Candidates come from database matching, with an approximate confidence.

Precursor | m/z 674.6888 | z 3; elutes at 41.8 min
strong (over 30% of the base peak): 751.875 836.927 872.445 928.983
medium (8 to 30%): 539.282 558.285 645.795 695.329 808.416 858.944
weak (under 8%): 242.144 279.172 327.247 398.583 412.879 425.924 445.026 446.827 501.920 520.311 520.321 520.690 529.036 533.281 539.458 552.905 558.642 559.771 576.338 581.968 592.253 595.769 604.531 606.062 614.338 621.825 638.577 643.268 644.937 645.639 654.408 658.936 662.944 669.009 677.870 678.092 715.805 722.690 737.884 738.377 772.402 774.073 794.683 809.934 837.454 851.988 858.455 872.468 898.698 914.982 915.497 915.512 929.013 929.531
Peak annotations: [(279.172, "y2"), (520.311, "y5"), (872.468, "b8"), (559.771, "b10^2"), (645.795, "b12^2"), (695.329, "b13^2"), (751.875, "b14^2"), (808.416, "b15^2"), (836.927, "b16^2"), (872.445, "b17^2"), (928.983, "b18^2"), (669.009, "precursor-NH3^3")]
Top hit: SSQRSVARMDGDVIIGALF
Assignment confidence: 99%
PTMs: none | Calculated monoisotopic mass: 2021.0364 Da | Bonds covered: 9 of 18 | From protein: Metabotropic glutamate receptor 1 (Grm1, P97772) | Protein positions: 33-51

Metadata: The sample was sourced from Mus musculus. Conditions of this sample: material: cerebellum; extract: endogenous peptide extract. A protease was not used on the sample before the peptides were measured. Mass spectrometer used: timsTOF HT.